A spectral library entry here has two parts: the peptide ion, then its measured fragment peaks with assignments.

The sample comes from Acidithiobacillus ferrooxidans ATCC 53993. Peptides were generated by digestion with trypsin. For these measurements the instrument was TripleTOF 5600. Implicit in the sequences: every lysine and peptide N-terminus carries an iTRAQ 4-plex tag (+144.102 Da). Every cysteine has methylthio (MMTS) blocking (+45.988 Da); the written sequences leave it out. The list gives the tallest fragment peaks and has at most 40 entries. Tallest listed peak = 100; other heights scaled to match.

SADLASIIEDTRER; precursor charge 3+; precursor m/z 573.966
120.0823|11.3
145.1116|16.9
159.0786|11.2
175.1194|17.2 [y1]
216.1486|11.6
232.1441|14.3 [b1]
241.1322|12.7
274.1041|29.3
287.1827|9.9
291.2148|17.8
304.1648|11.9 [y2]
387.1933|14.9
405.2104|22.5
418.2017|100.0 [b3]
499.2631|58.0
501.2691|27.7
527.2659|9.6
531.2878|49.2 [b4]
534.2974|21.2
544.2813|24.7 [y4-NH3]
561.3041|16.2
561.3089|25.5 [y4]
602.3224|41.7 [b5]
646.3258|17.3
647.3312|22.3
649.2823|9.8
659.3079|18.1 [y5-NH3]
671.3470|35.7 [b6-H2O]
689.3592|26.9 [b6]
745.3670|19.8
762.3704|13.4
788.3718|35.5
805.3745|11.7 [y6]
858.4263|10.9
901.4343|25.5 [y7-NH3]
918.4588|13.1 [y7]
1101.5404|13.6 [y9-NH3]
1172.5852|10.1 [y10-NH3]
1302.6742|14.7
1576.7819|15.4
Match probability: 0.99

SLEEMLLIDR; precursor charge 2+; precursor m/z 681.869
110.0714|13.5
120.0821|11.7
136.0764|10.8
145.1108|19.8 [intact tag]
175.1213|20.5 [y1]
217.1244|10.7
232.1432|24.0 [b1]
246.1653|12.7
258.1938|14.1
273.1206|12.0 [y2-NH3]
291.2131|15.1
345.2206|11.1 [b2]
371.2765|26.6
386.2483|18.4
388.2715|12.5
459.2311|11.2
470.3429|45.5
474.2634|20.8 [b3]
496.3039|12.0
499.2934|12.0 [y4-NH3]
500.3194|13.3
569.4094|21.8
593.3181|11.4
603.3108|34.2 [b4]
610.3409|15.8
629.3893|13.2 [y5]
734.3457|28.2 [b5]
740.4678|26.0
760.4359|23.6 [y6]
828.4532|53.6
847.4243|20.8 [b6]
889.4905|26.3 [y7]
941.5401|24.4
1018.5348|31.2 [y8]
1042.5741|14.5
1131.6096|29.3 [y9]
1156.6200|17.2
1200.6432|10.9
1218.6396|100.0
1362.7354|65.3 [parent]
Match probability: 0.99

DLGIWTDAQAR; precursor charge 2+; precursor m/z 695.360
159.0910|6.7 [immonium W]
175.1182|11.8 [y1]
188.1521|19.1
229.1304|6.0 [y2-NH3]
246.1570|5.0 [y2]
260.1383|64.7 [b1]
271.1407|3.5 [AQA internal]
286.1394|4.9
288.1262|4.9
340.1651|5.2
345.2285|8.5 [a2]
357.1880|5.8 [y3-NH3]
373.2206|18.1 [b2]
386.1456|4.6
403.1636|5.2 [WTD internal]
412.2253|3.7 [b3-H2O]
416.1788|3.8 [TDAQ internal]
428.2231|4.5 [y4-NH3]
430.2423|81.1 [b3]
445.2514|73.1 [y4]
474.1951|4.0 [WTDA internal]
515.3220|26.5
543.3250|41.0 [b4]
560.2800|10.7 [y5]
661.3248|32.6 [y6]
686.3605|4.2 [parent-H2O^2]
701.4070|4.0 [a5]
729.3995|8.2 [b5]
812.4248|6.3
829.3937|3.4 [y7-H2O]
830.3923|8.1
847.4050|100.0 [y7]
945.4770|12.5 [b7]
960.4868|22.5 [y8]
1017.5076|62.6 [y9]
1130.5938|52.4 [y10]
1201.6125|4.0
1228.6097|5.6
1245.6250|82.4
1389.7198|68.9 [parent]
Match probability: 0.99